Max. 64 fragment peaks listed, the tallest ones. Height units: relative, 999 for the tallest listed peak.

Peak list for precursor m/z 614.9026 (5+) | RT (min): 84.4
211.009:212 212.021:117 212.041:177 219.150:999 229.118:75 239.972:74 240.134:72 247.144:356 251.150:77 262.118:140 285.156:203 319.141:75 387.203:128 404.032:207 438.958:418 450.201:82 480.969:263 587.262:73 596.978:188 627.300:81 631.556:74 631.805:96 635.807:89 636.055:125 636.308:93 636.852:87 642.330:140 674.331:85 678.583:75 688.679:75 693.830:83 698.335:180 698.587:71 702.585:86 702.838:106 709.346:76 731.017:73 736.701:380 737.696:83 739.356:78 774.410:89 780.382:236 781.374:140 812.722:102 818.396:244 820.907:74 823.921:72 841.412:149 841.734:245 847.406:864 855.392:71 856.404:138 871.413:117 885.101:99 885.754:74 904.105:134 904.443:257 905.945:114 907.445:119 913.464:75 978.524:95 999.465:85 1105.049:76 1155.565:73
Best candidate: VFNGLSNMGSHTGKELDKGVQGLNHGMDK [very strong]
Mods: none
Molecular formula: C129H208N40O43S2
Monoisotopic mass: 3069.4760 Da
Error: +0.2 ppm
Intensity explained: 47%
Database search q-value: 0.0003
Organism: Homo sapiens
Order taken from the database: V1-F2, N7-M8, G9-S10, H11-T12, G13-K14, E15-D17, G19-V20, G22-N24, G26-K29
Interpreted peaks: 219.150 a2, 847.406 y24^3, 736.701 y21^3, 247.144 b2, 904.443 y26^3 iso1, 818.396 y23^3, 285.156 int NGL, 262.118 int FN, 642.330 y12^2, 904.105 y26^3, 871.413 y8, 885.101 y25^3, 999.465 y9, 450.201 y4, 913.464 y17^2, 229.118 int LD, 319.141 int FNG, 688.679 y19^3, 820.907 y15^2, 1155.565 y11, 587.262 y5

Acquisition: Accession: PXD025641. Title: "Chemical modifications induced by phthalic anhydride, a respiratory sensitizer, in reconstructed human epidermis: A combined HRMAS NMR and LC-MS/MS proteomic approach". The sample was obtained from Homo sapiens. Sample details: material: reconstructed human epidermis. The peptides come from proteins digested with trypsin. Acquired on Q Exactive HF.